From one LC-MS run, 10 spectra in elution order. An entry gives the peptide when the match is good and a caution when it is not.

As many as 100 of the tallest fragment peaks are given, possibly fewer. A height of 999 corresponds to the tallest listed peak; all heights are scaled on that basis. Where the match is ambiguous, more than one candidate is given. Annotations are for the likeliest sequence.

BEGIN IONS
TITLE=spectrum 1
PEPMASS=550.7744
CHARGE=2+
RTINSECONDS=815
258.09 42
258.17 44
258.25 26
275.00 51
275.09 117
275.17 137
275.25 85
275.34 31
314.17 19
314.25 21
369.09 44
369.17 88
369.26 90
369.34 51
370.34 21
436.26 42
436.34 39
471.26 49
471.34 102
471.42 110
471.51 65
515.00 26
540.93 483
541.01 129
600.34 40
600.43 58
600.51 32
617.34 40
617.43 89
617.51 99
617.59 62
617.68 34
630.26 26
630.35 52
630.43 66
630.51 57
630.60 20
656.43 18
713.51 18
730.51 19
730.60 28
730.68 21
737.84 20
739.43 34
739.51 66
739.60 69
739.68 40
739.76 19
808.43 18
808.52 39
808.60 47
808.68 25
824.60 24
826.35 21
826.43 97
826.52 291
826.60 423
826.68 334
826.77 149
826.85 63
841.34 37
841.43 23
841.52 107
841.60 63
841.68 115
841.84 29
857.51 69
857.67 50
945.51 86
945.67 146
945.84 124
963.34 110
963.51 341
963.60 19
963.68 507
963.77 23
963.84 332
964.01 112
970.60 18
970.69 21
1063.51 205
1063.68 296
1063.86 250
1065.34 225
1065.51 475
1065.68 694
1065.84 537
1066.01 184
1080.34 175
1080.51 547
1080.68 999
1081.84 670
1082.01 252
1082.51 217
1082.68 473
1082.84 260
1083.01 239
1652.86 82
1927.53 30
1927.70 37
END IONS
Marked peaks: y5 = 471.42, y7 = 739.60, y8 = 826.60, y9 = 963.68, b2 = 275.17, b5 = 630.43, b8 = 841.68, y8-H2O = 808.60, y9-H2O = 945.67
Call: HHSMHPGGLK
Assignment confidence: outside chance, 25%
Close rivals: n/a
Observed mass: 1099.534 Da

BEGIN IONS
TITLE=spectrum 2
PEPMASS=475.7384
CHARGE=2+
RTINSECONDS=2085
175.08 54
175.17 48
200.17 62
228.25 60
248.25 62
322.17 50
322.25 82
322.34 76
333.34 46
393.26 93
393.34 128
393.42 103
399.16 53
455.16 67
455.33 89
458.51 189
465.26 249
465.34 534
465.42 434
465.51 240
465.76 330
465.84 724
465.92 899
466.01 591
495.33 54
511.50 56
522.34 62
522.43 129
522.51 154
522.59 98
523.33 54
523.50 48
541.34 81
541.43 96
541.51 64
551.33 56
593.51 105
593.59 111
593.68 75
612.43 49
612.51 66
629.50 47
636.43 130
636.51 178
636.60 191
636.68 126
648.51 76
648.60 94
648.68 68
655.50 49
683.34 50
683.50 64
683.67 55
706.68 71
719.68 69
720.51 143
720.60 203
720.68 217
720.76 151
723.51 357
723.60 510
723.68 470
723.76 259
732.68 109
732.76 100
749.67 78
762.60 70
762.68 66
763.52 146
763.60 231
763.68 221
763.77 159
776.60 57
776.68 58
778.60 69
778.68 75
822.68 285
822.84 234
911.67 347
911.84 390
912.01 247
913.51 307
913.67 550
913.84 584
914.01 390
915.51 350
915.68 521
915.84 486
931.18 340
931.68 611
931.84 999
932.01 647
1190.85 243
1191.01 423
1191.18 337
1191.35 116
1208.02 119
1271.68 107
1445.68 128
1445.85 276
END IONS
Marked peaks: y1 = 175.17, y2 = 322.25, y3 = 393.34, y4 = 522.51, y5 = 636.60, y6 = 723.60, y7 = 822.68, b3 = 228.25, b7 = 629.50, b8 = 776.68, b6-NH3 = 541.43, b7-NH3 = 612.51
Call: AGVSNEAFR
Assignment confidence: probable, 90%
Close rivals: n/a
Explained intensity: 8% | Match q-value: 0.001 | Observed mass: 949.462 Da

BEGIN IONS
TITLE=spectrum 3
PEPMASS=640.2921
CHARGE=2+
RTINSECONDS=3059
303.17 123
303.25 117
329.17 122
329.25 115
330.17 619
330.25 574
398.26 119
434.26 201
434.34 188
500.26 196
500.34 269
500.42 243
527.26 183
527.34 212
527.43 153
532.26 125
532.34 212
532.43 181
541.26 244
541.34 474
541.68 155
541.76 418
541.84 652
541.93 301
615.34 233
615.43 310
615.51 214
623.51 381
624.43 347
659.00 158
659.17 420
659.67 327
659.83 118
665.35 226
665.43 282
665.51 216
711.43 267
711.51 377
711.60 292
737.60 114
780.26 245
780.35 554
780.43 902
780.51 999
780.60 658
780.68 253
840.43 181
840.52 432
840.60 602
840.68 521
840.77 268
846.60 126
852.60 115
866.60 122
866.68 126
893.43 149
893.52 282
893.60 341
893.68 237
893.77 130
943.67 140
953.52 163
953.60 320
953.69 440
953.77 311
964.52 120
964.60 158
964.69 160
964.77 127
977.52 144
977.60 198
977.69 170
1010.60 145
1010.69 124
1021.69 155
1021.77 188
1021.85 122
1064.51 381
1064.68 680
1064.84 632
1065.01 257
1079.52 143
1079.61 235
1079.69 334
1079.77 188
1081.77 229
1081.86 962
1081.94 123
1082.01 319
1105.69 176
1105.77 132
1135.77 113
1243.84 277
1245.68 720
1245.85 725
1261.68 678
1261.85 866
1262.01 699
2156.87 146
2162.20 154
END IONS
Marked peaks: y2 = 303.17, y3 = 434.26, y5 = 665.43, y6 = 780.51, y7 = 893.60, y8 = 964.69, y9 = 1079.69, b5 = 500.34, b6 = 615.43, b8 = 846.60, b9 = 977.60, b10 = 1105.69
Call: VTDALDC[+57.0215]AMQR
Assignment confidence: probable, 90%
Close rivals: n/a
Explained intensity: 12% | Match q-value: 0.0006 | Observed mass: 1278.570 Da

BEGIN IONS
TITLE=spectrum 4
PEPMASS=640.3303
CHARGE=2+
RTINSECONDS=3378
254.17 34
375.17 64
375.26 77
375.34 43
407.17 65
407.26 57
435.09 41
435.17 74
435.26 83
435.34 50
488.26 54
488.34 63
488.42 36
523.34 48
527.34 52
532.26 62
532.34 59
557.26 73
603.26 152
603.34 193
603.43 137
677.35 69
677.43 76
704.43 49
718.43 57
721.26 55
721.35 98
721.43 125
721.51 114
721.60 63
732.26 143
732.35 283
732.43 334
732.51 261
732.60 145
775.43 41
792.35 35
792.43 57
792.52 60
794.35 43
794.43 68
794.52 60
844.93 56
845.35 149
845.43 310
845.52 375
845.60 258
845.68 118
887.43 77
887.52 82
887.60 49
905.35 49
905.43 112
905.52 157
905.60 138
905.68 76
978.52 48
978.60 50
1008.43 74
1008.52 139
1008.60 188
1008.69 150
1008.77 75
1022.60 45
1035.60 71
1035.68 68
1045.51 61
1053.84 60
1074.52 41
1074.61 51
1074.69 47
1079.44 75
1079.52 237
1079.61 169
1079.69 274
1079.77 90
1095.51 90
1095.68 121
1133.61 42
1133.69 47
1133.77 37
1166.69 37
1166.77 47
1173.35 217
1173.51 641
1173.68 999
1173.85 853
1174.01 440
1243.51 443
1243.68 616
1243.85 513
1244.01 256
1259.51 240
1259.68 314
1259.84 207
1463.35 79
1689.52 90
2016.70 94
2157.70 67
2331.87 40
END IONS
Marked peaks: y3 = 375.26, y4 = 488.34, y5 = 603.34, y6 = 732.43, y7 = 845.52, y8 = 1008.60, y9 = 1079.69, y10 = 1166.77, b4 = 435.26, b6 = 677.43, b7 = 792.52, b8 = 905.52, b10 = 1133.69, b3-H2O = 254.17, b8-H2O = 887.52, a4 = 407.17
Call: ISAYIEDINNK
Assignment confidence: probable, 90%
Close rivals: n/a
Explained intensity: 15% | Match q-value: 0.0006 | Observed mass: 1278.646 Da

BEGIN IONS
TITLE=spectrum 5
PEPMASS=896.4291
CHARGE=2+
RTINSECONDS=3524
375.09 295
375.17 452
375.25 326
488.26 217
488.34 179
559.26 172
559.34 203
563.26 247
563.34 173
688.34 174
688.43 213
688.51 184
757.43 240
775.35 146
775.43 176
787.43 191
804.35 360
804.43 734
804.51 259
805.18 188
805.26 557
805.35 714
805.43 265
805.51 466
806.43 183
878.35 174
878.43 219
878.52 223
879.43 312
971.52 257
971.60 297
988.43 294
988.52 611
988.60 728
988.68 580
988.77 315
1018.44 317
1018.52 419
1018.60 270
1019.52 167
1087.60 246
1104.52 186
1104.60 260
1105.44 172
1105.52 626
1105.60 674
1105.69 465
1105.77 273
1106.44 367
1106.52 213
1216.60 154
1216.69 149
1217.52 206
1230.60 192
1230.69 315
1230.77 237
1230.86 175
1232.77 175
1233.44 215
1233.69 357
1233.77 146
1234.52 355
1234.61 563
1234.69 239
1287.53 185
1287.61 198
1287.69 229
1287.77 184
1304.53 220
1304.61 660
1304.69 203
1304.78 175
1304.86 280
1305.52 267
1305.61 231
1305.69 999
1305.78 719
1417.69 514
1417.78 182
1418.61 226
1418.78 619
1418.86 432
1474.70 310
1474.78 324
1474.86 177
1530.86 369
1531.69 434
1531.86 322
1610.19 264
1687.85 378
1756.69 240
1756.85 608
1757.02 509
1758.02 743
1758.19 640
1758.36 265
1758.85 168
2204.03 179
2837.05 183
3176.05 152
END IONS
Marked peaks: y7 = 804.43, y10 = 1104.60, y11 = 1233.69, y12 = 1304.61, y13 = 1417.69, y14 = 1530.86, b3 = 375.17, b4 = 488.26, b5 = 559.34, b6 = 688.43, b7 = 775.43, b9 = 988.60, b11 = 1230.69, b13 = 1474.78, y7-NH3 = 787.43, y10-NH3 = 1087.60, y11-NH3 = 1216.60, y12-NH3 = 1287.69, b7-H2O = 757.43, b9-NH3 = 971.60, y10 M+1 = 1105.44, y14 M+1 = 1531.69
Call: NFIIAQ[+0.9840]SNVNQDENGK
Assignment confidence: favoured, 75%
Close rivals: NFIIAQSN[+0.9840]VNQDENGK - outside chance, 15%
Observed mass: 1790.844 Da

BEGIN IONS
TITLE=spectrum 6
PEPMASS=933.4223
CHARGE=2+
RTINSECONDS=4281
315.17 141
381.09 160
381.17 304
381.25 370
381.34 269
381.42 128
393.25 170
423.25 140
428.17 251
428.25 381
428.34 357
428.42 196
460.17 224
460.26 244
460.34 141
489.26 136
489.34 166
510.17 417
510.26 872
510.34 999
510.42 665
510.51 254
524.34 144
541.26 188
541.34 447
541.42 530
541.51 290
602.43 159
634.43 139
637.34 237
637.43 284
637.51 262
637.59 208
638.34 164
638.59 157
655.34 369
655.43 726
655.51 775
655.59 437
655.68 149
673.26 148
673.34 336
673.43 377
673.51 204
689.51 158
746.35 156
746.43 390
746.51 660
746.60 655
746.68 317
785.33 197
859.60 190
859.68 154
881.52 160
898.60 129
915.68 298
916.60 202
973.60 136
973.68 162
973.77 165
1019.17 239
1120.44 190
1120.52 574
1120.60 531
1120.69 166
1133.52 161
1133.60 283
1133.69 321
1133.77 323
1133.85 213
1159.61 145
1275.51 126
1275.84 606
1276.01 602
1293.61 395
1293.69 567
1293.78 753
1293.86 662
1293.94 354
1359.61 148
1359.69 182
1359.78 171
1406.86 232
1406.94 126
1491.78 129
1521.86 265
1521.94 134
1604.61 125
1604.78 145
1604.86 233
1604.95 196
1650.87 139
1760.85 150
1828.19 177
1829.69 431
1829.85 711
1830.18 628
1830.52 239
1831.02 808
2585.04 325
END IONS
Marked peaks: y4 = 489.34, y5 = 602.43, y6 = 689.51, y7 = 746.51, y8 = 859.60, y9 = 973.77, y10 = 1133.77, y11 = 1293.78, y12 = 1406.86, y13 = 1521.86, y14 = 1650.87, b4 = 460.26, b9 = 1120.52, b13 = 1491.78, b14 = 1604.86, b10-H2O = 1159.61, b12-H2O = 1359.69
Call: [+57.0215]-TGEDIC[+57.0215]C[+57.0215]NLGSLNIDK
Assignment confidence: outside chance, 35%
Close rivals: n/a
Observed mass: 1864.830 Da

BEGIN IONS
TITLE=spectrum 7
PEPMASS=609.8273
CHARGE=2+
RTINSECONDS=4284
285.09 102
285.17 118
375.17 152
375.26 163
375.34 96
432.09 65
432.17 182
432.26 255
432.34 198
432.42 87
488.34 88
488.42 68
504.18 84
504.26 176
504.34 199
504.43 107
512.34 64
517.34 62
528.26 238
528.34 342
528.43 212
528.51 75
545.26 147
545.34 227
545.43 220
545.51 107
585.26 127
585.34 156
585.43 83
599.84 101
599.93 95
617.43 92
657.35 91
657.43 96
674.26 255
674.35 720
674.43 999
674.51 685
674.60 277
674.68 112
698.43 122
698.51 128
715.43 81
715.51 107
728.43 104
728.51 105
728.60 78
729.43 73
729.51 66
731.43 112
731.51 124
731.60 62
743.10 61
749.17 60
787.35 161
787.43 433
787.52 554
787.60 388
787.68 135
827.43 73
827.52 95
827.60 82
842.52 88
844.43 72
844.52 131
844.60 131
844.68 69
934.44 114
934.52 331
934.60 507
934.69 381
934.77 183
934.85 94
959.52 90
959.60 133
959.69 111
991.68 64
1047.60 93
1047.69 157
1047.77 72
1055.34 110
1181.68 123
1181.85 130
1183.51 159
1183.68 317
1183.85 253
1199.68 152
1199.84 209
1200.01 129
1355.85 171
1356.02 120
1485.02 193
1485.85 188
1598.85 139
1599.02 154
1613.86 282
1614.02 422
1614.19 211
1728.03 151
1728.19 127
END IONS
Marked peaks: y3 = 375.26, y4 = 504.34, y5 = 617.43, y6 = 674.43, y7 = 787.52, y8 = 934.60, y9 = 1047.69, b3 = 285.17, b4 = 432.26, b5 = 545.34, b7 = 715.51, b8 = 844.52, y6-NH3 = 657.43, b8-NH3 = 827.43, a5 = 517.34
Call: [+57.0215]-GGLFIGLENNK
Assignment confidence: outside chance, 30%
Close rivals: n/a
Observed mass: 1217.640 Da

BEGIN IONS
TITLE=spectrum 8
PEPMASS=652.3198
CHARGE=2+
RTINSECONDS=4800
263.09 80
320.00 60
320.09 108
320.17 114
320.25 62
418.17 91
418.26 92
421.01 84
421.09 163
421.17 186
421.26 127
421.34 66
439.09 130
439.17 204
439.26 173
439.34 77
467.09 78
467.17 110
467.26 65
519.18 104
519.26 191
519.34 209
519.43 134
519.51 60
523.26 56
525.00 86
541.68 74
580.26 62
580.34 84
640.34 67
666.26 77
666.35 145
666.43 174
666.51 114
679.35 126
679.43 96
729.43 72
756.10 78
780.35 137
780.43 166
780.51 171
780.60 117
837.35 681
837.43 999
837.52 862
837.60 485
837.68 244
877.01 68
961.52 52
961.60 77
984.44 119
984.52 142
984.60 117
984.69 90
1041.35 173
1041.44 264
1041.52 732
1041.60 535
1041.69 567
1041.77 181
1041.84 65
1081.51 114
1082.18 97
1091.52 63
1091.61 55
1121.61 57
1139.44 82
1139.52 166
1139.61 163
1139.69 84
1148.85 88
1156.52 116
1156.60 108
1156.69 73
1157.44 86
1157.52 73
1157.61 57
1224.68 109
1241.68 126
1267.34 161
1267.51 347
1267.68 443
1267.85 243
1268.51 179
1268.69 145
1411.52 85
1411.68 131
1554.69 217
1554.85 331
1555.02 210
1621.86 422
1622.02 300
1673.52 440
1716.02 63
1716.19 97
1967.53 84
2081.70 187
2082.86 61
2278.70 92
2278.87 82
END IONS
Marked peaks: y4 = 418.26, y5 = 519.34, y6 = 666.43, y7 = 780.51, y8 = 837.43, y9 = 984.52, y10 = 1041.52, y11 = 1156.52, b2 = 263.09, b3 = 320.17, b4 = 467.17, a4 = 439.17, b11-H2O or y11-NH3 = 1139.44
Call: FDGFGNFTTGIK
Assignment confidence: probable, 90%
Close rivals: n/a
Explained intensity: 19% | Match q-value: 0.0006 | Observed mass: 1302.625 Da

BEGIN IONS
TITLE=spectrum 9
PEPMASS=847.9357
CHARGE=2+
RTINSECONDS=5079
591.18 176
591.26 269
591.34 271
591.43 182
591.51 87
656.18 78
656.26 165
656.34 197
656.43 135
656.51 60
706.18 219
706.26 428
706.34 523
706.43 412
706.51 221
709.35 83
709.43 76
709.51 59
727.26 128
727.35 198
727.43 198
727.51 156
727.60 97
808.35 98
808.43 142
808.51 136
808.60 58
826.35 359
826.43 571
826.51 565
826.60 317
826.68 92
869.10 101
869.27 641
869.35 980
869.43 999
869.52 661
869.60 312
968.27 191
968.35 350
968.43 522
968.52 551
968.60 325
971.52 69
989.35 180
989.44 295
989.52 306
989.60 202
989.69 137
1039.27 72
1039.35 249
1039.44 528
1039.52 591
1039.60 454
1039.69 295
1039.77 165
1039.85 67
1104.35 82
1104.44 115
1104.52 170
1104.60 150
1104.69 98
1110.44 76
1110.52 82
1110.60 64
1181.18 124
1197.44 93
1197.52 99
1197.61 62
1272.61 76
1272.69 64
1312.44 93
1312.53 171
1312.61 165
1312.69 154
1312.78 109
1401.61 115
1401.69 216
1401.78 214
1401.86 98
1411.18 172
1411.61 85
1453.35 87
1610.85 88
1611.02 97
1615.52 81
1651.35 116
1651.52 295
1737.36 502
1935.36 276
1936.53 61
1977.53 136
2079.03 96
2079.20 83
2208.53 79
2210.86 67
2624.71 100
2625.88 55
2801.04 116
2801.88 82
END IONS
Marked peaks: y5 = 591.34, y6 = 706.34, y7 = 869.43, y8 = 968.52, y9 = 1039.52, y10 = 1110.52, y11 = 1197.52, y12 = 1312.53, y13 = 1411.61, b7 = 656.34, b8 = 727.43, b9 = 826.43, b10 = 989.52, b11 = 1104.52, b13 = 1272.61, b14 = 1401.69, b8-H2O = 709.35, b9-H2O = 808.43, b10-H2O = 971.52
Call: GILVDSAAVYDPAEFK
Assignment confidence: secure, 99%
Close rivals: n/a
Explained intensity: 25% | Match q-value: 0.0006 | Observed mass: 1693.857 Da

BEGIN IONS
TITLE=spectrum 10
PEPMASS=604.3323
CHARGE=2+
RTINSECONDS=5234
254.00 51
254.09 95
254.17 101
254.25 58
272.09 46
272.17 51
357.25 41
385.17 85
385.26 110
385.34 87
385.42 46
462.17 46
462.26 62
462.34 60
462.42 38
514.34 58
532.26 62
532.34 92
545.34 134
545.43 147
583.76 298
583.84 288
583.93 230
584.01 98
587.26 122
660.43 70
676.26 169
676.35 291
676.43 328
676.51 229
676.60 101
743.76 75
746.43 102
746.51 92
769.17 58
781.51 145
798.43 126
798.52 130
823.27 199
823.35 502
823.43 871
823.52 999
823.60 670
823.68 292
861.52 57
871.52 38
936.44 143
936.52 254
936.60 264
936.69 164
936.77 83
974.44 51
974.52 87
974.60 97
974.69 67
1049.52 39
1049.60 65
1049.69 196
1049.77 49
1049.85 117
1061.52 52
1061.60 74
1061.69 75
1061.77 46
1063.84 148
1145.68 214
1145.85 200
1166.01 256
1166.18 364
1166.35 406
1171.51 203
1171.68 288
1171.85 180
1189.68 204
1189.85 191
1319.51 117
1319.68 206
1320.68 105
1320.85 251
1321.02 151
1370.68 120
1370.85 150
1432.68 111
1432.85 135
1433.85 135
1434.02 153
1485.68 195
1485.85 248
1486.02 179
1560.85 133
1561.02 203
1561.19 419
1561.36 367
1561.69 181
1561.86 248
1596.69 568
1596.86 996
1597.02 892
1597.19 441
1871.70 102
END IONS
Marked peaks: y4 = 462.26, y6 = 676.43, y7 = 823.52, y8 = 936.60, y9 = 1049.69, b3 = 272.17, b4 = 385.26, b5 = 532.34, b7 = 746.43, b8 = 861.52, b9 = 974.60, b10 = 1061.69, b3-H2O = 254.17, b5-H2O = 514.34, a4 = 357.25
Call: GTLLFDVDLSK
Assignment confidence: probable, 90%
Close rivals: n/a
Explained intensity: 14% | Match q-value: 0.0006 | Observed mass: 1206.650 Da

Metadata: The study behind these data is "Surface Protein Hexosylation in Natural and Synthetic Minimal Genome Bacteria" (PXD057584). Species in the dataset: Mycoplasmoides genitalium G37 and Mycoplasma mycoides subsp. capri str. GM12. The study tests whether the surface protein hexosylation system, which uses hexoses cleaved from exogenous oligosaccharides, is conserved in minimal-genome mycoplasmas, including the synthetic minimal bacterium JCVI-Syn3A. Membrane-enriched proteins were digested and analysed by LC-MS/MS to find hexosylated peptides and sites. Stationary-phase cells grown in SP4 with maltose, PBS-washed, osmotically lysed, membranes pelleted at 36,000 x g; Rapigest, reduction/alkylation, trypsin/Lys-C digest, C18 cleanup; nanoLC C18 on Orbitrap Velos Pro, top-18 CID DDA. Recorded for this sample: strain: JCVI-Syn3A; material: membrane-enriched cell fraction; genotype: synthetic minimal genome; medium: SP4 medium with 3 mg/mL maltose; time: stationary phase; extract: trypsin/Lys-C digest, C18 cleanup. Proteins were subjected to digestion with trypsin. The instrument in this experiment was LTQ Orbitrap Velos Pro. Fragment tolerance: 0.5 m/z.